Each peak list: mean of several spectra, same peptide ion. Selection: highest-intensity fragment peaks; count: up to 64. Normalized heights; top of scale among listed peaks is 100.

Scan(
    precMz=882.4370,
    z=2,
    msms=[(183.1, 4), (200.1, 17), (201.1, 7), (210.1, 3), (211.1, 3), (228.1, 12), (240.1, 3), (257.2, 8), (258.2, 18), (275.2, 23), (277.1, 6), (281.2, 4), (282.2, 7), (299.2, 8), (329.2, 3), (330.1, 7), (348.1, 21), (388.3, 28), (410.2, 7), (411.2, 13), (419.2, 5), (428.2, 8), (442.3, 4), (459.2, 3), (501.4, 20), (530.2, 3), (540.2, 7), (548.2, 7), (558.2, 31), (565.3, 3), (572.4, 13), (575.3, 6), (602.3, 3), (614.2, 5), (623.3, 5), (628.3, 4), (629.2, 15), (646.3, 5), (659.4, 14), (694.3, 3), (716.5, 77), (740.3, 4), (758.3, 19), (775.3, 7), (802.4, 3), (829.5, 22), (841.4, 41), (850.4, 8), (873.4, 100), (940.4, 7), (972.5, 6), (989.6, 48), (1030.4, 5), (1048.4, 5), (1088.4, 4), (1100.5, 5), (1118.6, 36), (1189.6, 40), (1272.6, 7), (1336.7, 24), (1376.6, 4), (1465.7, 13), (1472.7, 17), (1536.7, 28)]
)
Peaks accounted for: [(200.1, "a(2)"), (210.1, "b(2)-18"), (228.1, "b(2)"), (257.2, "y(2)-18"), (258.2, "y(2)-17"), (275.2, "y(2)"), (281.2, "b(3)-18"), (282.2, "b(3)-17"), (299.2, "b(3)"), (388.3, "y(3)"), (410.2, "b(4)-18"), (411.2, "b(4)-17"), (428.2, "b(4)"), (501.4, "y(4)"), (558.2, "b(5)-17"), (572.4, "y(5)"), (575.3, "b(5)"), (628.3, "b(6)-18"), (629.2, "b(6)-17"), (646.3, "b(6)"), (659.4, "y(6)"), (716.5, "y(7)"), (758.3, "b(7)-17"), (775.3, "b(7)"), (829.5, "y(8)"), (873.4, "precursor-18(2+)"), (972.5, "y(9)-17"), (989.6, "y(9)"), (1030.4, "b(9)-18"), (1048.4, "b(9)"), (1088.4, "b(10)-17"), (1100.5, "y(10)-18"), (1118.6, "y(10)"), (1189.6, "y(11)"), (1336.7, "y(12)"), (1376.6, "b(13)"), (1465.7, "y(13)"), (1472.7, "b(14)-17"), (1536.7, "y(14)")]
ID: QVAEM[+15.9949]AEC[+57.0215]IGSALIQK
Match probability: 99%
Mods: oxidation on M5 and carbamidomethylation on C8; Elemental formula: C73H126N20O26S2; Share of listed intensity explained: 81%; Cleavages seen: 13 of 15; From protein: Long-chain-fatty-acid--CoA ligase 1 (Acsl1, P18163); Location: 126-141

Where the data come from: Sample: Rattus norvegicus. Fragment ions were generated by CID. Expect fragment mass errors of up to 0.5 m/z.